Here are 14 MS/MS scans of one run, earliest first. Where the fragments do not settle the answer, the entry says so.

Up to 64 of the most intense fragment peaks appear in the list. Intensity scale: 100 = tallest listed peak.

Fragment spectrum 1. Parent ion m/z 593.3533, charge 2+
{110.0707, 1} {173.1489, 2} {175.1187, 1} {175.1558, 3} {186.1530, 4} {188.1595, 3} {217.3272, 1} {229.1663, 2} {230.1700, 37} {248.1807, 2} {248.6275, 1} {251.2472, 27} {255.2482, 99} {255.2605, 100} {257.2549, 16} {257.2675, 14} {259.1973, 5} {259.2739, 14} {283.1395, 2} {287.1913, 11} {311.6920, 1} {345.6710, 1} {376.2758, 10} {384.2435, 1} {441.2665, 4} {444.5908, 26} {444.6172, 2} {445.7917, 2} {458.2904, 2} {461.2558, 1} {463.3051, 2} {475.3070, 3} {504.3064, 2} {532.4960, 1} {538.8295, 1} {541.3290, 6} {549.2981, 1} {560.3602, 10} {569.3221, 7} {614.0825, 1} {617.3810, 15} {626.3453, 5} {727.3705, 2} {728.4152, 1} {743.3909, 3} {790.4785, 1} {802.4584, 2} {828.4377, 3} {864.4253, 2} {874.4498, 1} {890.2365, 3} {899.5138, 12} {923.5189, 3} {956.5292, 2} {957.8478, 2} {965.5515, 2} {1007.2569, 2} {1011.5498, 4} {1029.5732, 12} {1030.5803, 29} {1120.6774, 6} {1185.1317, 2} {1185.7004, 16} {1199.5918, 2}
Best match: [TMT6plex]-GPGQGPSK[TMT6plex], probable, 90%
Ions assigned:
y1: 376.2758
y2: 463.3051
y3: 560.3602
y4: 617.3810
y6: 802.4584
y7: 899.5138
b1: 287.1913
b2: 384.2435
b3: 441.2665
b4: 569.3221
b5: 626.3453
y5-NH3: 728.4152
a1: 259.1973
a4: 541.3290
parent: 1185.7004
cleaved tag: 230.1700

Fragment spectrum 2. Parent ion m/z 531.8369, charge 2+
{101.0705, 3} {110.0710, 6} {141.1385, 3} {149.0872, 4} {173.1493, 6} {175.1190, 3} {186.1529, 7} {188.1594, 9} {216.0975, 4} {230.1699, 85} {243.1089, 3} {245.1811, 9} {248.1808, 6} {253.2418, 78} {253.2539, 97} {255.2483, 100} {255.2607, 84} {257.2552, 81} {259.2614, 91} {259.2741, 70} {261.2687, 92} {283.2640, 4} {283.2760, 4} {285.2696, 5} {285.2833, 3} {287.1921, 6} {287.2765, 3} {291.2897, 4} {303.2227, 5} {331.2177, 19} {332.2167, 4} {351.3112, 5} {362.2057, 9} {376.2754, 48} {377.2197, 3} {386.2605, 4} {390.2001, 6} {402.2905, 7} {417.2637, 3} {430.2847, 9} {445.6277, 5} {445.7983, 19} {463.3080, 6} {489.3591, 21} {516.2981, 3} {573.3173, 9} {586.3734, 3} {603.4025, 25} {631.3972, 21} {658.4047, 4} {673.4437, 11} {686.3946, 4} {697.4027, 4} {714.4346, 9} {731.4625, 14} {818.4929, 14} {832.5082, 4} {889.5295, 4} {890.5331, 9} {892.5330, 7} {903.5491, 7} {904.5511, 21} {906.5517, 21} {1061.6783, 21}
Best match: [TMT6plex]-GSAAGIK[TMT6plex] isolated at M+1, unlikely, 30%
Ions assigned:
y1: 376.2754
y2: 489.3591
b1: 287.1921
b4: 516.2981
b5: 573.3173
b6: 686.3946
a3: 417.2637
a6: 658.4047
cleaved tag: 230.1699

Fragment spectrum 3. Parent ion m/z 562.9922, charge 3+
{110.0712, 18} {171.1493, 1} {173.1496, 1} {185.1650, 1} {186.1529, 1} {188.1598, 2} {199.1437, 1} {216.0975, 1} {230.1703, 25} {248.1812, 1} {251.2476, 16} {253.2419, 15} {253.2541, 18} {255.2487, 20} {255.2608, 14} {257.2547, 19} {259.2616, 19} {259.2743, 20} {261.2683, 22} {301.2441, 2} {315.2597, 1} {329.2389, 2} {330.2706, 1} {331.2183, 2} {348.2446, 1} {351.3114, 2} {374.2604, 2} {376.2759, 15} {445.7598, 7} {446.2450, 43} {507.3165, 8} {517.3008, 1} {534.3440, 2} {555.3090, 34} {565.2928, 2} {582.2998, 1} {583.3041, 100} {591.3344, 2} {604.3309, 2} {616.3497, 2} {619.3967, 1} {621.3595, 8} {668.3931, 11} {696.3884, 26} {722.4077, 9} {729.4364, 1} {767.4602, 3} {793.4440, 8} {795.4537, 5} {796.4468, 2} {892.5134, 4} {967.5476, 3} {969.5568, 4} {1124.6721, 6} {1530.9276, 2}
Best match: [TMT6plex]-TN[Deamidated]HLVVATNMK[TMT6plex], confident, 99%
Ions assigned:
y1: 376.2759
y2: 507.3165
y3: 621.3595
y4: 722.4077
y5: 793.4440
y6: 892.5134
b1: 331.2183
b2: 446.2450
b3: 583.3041
b4: 696.3884
b5: 795.4537
y3-NH3: 604.3309
b3-H2O: 565.2928
a3: 555.3090
a4: 668.3931
a5: 767.4602
internal VV-CO: 171.1493
internal VV: 199.1437
internal TN: 216.0975
Imm-H: 110.0712
cleaved tag: 230.1703

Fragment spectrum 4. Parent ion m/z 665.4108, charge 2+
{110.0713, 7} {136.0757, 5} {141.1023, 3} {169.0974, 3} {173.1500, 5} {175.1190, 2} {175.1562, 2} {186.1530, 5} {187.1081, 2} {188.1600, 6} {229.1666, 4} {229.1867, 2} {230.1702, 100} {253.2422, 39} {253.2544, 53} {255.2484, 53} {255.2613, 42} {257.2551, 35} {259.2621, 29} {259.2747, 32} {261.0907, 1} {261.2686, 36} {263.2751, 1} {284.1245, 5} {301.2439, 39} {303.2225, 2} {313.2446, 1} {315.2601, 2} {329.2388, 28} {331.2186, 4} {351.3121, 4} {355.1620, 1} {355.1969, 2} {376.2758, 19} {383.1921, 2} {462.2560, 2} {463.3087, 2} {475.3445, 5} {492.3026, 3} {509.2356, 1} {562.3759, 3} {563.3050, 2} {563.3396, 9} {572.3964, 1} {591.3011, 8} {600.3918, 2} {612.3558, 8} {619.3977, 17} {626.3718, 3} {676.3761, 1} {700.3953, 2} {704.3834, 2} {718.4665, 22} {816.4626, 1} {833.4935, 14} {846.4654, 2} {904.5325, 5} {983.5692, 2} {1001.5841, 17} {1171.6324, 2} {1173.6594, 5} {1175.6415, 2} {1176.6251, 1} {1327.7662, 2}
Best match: [TMT6plex]-VPAN[Deamidated]VGSVK[TMT6plex], confident, 99%
Ions assigned:
y1: 376.2758
y2: 475.3445
y3: 562.3759
y4: 619.3977
y5: 718.4665
y6: 833.4935
y7: 904.5325
y8: 1001.5841
b1: 329.2388
b4: 612.3558
y6-NH3: 816.4626
y8-H2O: 983.5692
a1: 301.2439
internal PAN[Deamidated]: 284.1245
internal PAN[Deamidated]V: 383.1921
cleaved tag: 230.1702

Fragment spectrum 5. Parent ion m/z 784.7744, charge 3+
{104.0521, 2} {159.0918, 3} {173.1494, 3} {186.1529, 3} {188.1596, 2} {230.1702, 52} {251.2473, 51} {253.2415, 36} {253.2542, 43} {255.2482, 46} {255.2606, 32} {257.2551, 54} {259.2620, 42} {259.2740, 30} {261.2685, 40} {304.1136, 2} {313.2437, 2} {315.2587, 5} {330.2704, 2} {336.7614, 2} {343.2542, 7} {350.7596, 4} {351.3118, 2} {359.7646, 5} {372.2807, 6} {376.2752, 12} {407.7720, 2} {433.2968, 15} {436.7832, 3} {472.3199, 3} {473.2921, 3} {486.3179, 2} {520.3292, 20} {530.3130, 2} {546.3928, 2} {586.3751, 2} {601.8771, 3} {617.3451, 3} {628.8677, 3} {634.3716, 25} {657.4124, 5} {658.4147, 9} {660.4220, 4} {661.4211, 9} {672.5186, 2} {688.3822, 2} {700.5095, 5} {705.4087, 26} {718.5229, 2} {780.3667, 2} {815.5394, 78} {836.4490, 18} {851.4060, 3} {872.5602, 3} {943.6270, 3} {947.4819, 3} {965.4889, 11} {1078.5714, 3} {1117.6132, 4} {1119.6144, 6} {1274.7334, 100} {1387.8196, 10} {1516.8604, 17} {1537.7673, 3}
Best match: [TMT6plex]-IK[TMT6plex]N[Deamidated]GVSTDIEMANSGK[TMT6plex], confident, 99%
Ions assigned:
y1: 376.2752
y2: 433.2968
y3: 520.3292
y4: 634.3716
y5: 705.4087
y6: 836.4490
y7: 965.4889
y8: 1078.5714
y13: 1537.7673
b1: 343.2542
b2: 700.5095
b2^2+: 350.7596
b3: 815.5394
b4: 872.5602
b4^2+: 436.7832
b5^2+: 486.3179
b8: 1274.7334
b9: 1387.8196
b10: 1516.8604
y4-NH3: 617.3451
y5-NH3: 688.3822
y7-H2O: 947.4819
b8-H2O^2+: 628.8677
a1: 315.2587
a2: 672.5186
internal STD: 304.1136
internal K[TMT6plex]N[Deamidated]: 473.2921
internal K[TMT6plex]N[Deamidated]G: 530.3130
Imm-M: 104.0521
cleaved tag: 230.1702

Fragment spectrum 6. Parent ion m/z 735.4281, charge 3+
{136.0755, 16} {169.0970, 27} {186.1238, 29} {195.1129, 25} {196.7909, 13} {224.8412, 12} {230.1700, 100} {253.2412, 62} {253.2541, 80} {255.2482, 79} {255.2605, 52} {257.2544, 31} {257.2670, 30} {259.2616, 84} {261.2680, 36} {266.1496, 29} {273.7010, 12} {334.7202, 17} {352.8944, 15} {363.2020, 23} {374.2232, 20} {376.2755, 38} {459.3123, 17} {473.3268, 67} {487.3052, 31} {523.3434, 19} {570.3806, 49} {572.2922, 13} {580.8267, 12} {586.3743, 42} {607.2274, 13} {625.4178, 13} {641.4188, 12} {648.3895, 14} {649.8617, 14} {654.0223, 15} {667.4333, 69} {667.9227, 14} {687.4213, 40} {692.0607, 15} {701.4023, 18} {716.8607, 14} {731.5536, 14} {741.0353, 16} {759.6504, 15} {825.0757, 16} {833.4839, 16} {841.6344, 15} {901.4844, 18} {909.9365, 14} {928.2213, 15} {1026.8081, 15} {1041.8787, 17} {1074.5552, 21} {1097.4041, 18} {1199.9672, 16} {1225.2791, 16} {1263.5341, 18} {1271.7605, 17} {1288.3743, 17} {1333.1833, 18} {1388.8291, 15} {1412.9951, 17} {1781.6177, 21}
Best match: [TMT6plex]-GSIVTQN[Deamidated]GSVVPPAPPPK[TMT6plex], probable, 85%
Ions assigned:
y1: 376.2755
y2: 473.3268
y3: 570.3806
y4: 667.4333
b2: 374.2232
b3: 487.3052
b4: 586.3743
b5: 687.4213
b9: 1074.5552
a3: 459.3123
internal PPA: 266.1496
internal PPAP: 363.2020
cleaved tag: 230.1700

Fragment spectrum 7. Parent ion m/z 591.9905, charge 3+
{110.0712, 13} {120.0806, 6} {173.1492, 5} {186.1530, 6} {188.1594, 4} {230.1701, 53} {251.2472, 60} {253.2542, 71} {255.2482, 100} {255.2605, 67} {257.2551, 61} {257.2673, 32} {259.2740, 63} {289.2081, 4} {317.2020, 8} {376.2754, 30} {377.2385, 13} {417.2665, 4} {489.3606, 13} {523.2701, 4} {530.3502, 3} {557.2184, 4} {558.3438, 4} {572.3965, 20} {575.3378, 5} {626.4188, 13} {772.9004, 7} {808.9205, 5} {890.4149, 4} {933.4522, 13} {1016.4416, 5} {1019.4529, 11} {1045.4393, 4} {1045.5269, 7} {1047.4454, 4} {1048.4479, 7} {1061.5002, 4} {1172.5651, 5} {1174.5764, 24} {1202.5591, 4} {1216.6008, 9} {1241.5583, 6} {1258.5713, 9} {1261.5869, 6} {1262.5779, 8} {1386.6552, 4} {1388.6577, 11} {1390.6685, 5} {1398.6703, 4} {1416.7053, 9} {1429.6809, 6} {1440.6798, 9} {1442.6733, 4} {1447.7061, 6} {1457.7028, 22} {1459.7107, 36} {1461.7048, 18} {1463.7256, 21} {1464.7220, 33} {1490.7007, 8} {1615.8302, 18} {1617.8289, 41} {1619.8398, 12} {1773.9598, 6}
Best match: unidentified

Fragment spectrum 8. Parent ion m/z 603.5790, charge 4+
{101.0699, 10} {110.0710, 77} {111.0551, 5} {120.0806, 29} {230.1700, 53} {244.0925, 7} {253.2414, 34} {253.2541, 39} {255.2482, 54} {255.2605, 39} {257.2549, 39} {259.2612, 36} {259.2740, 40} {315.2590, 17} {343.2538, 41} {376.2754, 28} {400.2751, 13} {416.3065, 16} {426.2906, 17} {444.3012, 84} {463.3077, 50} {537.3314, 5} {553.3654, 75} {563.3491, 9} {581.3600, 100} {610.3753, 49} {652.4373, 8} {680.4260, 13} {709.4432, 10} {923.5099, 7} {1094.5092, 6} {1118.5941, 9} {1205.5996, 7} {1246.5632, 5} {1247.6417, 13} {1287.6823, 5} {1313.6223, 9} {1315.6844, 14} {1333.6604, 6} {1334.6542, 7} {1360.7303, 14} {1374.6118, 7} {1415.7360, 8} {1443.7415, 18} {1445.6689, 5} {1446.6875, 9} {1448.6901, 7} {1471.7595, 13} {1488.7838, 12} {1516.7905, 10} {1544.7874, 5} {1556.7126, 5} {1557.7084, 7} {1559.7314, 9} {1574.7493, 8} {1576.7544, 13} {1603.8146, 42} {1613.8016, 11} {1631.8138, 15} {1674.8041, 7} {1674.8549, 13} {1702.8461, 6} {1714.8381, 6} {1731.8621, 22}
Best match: [TMT6plex]-LTHVQDQLEQTSAVFSK[TMT6plex], carrying a sodium ion in place of a proton (+21.982 Da) at an undetermined site, probable, 90%
Ions assigned:
y1: 376.2754
y2: 463.3077
y3: 610.3753
y4: 709.4432
y9: 1247.6417
y10: 1360.7303
y11: 1488.7838
y12: 1603.8146
y13: 1731.8621
b1: 343.2538
b2: 444.3012
b3: 581.3600
b4: 680.4260
b6: 923.5099
b9: 1315.6844
b10: 1443.7415
b11: 1544.7874
b12: 1631.8138
b13: 1702.8461
y11-NH3: 1471.7595
y13-NH3: 1714.8381
b2-H2O: 426.2906
b3-H2O: 563.3491
b12-H2O: 1613.8016
a1: 315.2590
a2: 416.3065
a3: 553.3654
a4: 652.4373
a9: 1287.6823
a10: 1415.7360
a11: 1516.7905
a13: 1674.8549
internal QD: 244.0925
Imm-Q: 101.0699
Imm-H: 110.0710
Imm-F: 120.0806
cleaved tag: 230.1700

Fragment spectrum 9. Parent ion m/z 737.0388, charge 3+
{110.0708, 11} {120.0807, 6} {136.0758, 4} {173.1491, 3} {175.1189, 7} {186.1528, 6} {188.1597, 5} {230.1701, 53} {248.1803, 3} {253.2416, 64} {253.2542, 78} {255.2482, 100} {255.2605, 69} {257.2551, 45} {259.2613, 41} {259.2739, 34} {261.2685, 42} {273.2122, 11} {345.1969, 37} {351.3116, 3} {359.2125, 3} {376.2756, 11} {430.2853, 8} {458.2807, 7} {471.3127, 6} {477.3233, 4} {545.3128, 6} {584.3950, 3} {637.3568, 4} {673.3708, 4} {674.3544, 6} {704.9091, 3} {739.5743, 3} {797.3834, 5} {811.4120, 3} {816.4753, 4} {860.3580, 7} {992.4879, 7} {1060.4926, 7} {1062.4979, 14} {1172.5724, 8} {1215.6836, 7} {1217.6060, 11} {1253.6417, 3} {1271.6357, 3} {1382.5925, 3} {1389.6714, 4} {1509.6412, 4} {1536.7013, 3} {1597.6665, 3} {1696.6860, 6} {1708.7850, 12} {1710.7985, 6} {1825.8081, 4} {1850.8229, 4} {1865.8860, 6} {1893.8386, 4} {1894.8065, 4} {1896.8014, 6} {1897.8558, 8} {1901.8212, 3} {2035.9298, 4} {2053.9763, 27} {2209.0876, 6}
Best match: none found

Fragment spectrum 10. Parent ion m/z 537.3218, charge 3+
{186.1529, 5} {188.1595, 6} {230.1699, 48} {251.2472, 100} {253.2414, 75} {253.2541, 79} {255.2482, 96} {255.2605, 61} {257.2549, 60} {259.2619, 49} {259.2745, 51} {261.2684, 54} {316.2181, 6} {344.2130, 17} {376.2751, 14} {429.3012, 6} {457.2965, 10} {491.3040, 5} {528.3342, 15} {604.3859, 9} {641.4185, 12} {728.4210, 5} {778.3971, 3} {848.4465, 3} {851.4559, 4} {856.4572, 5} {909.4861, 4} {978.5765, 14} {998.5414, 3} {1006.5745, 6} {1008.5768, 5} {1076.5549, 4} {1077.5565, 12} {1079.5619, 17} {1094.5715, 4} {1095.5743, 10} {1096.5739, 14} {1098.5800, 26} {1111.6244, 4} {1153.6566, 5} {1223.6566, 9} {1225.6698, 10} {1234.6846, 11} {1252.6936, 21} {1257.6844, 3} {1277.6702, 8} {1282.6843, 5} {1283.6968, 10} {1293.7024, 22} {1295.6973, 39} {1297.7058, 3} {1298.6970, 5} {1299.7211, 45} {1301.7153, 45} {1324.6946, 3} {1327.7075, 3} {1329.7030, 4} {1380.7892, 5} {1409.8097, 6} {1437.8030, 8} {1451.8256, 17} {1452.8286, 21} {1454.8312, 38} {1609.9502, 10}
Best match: [TMT6plex]-NIALITEIDK[TMT6plex] with a sodium ion in place of a proton (+21.982 Da); the site is not settled, possible, 40%
Ions assigned:
y1: 376.2751
y2: 491.3040
y3: 604.3859
y5: 856.4572
y8: 1153.6566
b1: 344.2130
b2: 457.2965
b3: 528.3342
b4: 641.4185
b7: 1006.5745
b9: 1234.6846
a1: 316.2181
a2: 429.3012
a7: 978.5765
parent: 1609.9502
cleaved tag: 230.1699

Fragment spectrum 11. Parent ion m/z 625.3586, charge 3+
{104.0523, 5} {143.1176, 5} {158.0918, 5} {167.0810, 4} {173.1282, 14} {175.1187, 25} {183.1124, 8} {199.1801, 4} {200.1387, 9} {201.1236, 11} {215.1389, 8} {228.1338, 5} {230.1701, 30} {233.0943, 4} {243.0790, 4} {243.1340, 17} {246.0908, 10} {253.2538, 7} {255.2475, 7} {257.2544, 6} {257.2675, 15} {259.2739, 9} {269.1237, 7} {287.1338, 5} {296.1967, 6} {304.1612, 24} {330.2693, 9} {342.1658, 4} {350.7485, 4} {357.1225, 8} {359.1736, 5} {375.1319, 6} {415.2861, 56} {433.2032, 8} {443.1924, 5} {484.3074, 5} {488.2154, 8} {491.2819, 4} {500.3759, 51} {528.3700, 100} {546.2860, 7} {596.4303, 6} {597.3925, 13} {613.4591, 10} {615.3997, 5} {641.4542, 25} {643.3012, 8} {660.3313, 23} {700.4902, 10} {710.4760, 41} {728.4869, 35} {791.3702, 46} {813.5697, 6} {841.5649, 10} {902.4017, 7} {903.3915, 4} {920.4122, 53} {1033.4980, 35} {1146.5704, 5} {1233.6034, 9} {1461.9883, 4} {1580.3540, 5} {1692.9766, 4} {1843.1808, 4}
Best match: K[TMT6plex]GILSLLEMNLEER, confident, 98%
Ions assigned:
y1: 175.1187
y2: 304.1612
y3: 433.2032
y4: 546.2860
y5: 660.3313
y6: 791.3702
y7: 920.4122
y8: 1033.4980
y9: 1146.5704
y10: 1233.6034
b2: 415.2861
b3: 528.3700
b4: 641.4542
b5: 728.4869
b6: 841.5649
y1-NH3: 158.0918
y2-NH3: 287.1338
y5-NH3: 643.3012
y7-H2O: 902.4017
y7-NH3: 903.3915
b5-H2O: 710.4760
a1: 330.2693
a3: 500.3759
a4: 613.4591
a5: 700.4902
a6: 813.5697
internal LS-CO: 173.1282
internal LS-H2O: 183.1124
internal NL-CO: 200.1387
internal LS: 201.1236
internal LE-CO: 215.1389
internal NL: 228.1338
internal LE: 243.1340
internal MN: 246.0908
internal EMN-H2O: 357.1225
internal MNL: 359.1736
internal EMN: 375.1319
internal LEMN: 488.2154
Imm-M: 104.0523
cleaved tag: 230.1701

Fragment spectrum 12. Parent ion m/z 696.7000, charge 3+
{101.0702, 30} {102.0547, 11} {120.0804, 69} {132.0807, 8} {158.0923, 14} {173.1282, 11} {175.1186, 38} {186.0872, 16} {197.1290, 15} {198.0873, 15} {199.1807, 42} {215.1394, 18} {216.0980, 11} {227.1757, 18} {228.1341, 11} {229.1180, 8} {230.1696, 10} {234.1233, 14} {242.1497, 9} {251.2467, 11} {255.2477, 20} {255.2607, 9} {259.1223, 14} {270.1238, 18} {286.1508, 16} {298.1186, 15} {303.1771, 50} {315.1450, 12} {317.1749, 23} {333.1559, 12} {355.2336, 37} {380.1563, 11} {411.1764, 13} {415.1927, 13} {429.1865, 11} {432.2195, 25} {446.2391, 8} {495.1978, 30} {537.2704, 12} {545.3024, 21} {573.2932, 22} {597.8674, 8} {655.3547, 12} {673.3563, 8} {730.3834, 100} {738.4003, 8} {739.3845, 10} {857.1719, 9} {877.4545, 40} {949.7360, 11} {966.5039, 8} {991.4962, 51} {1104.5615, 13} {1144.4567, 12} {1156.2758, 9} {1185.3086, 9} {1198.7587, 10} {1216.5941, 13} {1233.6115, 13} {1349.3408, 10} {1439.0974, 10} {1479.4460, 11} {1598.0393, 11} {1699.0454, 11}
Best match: LIQWNTVEINFGQLEQR, confident, 99%
Ions assigned:
y1: 175.1186
y2: 303.1771
y3: 432.2195
y4: 545.3024
y5: 673.3563
y6: 730.3834
y7: 877.4545
y8: 991.4962
y10: 1233.6115
b2: 227.1757
b3: 355.2336
b5: 655.3547
y1-NH3: 158.0923
y2-NH3: 286.1508
y3-NH3: 415.1927
y10-NH3: 1216.5941
b6-H2O: 738.4003
b6-NH3: 739.3845
b8-H2O: 966.5039
a2: 199.1807
internal GQ: 186.0872
internal NT-H2O: 198.0873
internal NT: 216.0980
internal IN: 228.1341
internal VE: 229.1180
internal IQ: 242.1497
internal QW: 315.1450
internal FGQ: 333.1559
internal QWN: 429.1865
internal FGQL: 446.2391
Imm-Q: 101.0702
Imm-E: 102.0547
Imm-F: 120.0804

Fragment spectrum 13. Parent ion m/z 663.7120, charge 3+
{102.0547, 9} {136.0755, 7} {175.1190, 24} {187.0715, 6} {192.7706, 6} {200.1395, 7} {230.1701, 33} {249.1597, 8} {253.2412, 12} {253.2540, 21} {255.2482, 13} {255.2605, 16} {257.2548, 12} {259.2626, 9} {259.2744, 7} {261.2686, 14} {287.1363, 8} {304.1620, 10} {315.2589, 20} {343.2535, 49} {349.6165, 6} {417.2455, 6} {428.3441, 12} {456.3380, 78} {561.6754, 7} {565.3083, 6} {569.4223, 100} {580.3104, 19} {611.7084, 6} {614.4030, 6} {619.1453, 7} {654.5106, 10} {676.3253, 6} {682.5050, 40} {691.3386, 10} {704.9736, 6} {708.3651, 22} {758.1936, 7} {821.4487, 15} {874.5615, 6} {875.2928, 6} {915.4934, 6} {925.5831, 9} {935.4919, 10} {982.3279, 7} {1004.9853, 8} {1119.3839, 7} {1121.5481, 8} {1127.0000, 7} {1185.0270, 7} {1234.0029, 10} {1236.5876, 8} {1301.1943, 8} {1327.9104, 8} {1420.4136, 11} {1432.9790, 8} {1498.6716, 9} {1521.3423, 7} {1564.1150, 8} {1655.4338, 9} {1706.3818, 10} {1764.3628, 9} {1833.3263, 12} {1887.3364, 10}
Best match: [TMT6plex]-LILLAN[Deamidated]GENIQYIER, probable, 90%
Ions assigned:
y1: 175.1190
y2: 304.1620
y3: 417.2455
y4: 580.3104
y5: 708.3651
y6: 821.4487
y7: 935.4919
y9: 1121.5481
y10: 1236.5876
b1: 343.2535
b2: 456.3380
b3: 569.4223
b4: 682.5050
b7: 925.5831
y2-NH3: 287.1363
y5-NH3: 691.3386
a1: 315.2589
a2: 428.3441
a4: 654.5106
internal AN[Deamidated]: 187.0715
Imm-E: 102.0547
Imm-Y: 136.0755
cleaved tag: 230.1701

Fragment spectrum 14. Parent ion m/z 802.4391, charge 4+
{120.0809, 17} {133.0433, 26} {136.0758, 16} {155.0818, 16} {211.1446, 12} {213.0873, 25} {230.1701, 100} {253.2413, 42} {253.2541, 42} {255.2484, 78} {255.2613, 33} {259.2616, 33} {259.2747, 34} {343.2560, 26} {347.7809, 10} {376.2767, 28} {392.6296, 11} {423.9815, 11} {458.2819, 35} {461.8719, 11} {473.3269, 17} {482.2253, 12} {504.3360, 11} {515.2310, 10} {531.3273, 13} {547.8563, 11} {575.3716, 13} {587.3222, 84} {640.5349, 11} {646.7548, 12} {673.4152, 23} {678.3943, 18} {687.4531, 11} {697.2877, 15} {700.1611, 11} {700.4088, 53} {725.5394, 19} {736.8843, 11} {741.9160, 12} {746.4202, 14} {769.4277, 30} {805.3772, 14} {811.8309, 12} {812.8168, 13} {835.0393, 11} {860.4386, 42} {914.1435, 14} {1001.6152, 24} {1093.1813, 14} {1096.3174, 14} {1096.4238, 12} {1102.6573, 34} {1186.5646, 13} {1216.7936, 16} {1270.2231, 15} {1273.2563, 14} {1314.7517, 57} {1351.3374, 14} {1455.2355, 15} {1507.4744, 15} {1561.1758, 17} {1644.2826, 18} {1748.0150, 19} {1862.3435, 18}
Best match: [TMT6plex]-LN[Deamidated]EIC[Carbamidomethyl]VSTSDSVK[TMT6plex]PDTPLLFSGLVR, probable, 90%
Ions assigned:
y5: 531.3273
y6: 678.3943
y9: 1001.6152
y10: 1102.6573
y12: 1314.7517
b1: 343.2560
b2: 458.2819
b3: 587.3222
b4: 700.4088
b5: 860.4386
Imm-F: 120.0809
Imm-C(cam): 133.0433
cleaved tag: 230.1701

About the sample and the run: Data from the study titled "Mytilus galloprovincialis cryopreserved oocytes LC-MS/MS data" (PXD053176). Taxonomy: Mytilus galloprovincialis. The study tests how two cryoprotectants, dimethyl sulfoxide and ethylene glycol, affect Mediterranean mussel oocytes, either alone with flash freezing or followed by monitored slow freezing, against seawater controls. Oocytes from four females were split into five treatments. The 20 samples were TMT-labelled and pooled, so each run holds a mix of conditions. Sample conditions: material: oocytes; multiplexed conditions: seawater control, DMSO 1.5 M, ethylene glycol 1.5 M, each cryoprotectant with flash freezing or monitored slow freezing; fraction: 5. Protease for the digest: trypsin. Acquired on LTQ Orbitrap Elite.